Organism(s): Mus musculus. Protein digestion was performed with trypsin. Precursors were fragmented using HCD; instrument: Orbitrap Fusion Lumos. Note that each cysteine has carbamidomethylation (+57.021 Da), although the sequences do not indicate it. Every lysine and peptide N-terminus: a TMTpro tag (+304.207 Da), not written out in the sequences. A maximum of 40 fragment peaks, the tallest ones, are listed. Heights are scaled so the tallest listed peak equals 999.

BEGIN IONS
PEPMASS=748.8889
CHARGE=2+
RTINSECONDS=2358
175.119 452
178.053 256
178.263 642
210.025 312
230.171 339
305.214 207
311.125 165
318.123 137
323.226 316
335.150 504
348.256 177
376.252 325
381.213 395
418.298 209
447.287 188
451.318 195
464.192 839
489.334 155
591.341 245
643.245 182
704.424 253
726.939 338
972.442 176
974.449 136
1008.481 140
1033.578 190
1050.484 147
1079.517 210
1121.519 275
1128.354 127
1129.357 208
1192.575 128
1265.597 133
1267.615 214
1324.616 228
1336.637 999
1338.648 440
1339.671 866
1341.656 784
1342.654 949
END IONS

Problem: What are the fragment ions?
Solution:
y1	175.119
whole tag	305.214
y2-NH3	318.123
y2	335.150
a1	348.256
b1	376.252
b2	447.287
y3	464.192
b4	591.341
b5	704.424
b8	1033.578
y9	1050.484
y10	1121.519

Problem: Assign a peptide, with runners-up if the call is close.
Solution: AAGSLLTDECR
Match probability: 99%
Not ruled out: -

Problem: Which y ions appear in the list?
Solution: y1, y2, y3, y9 and y10.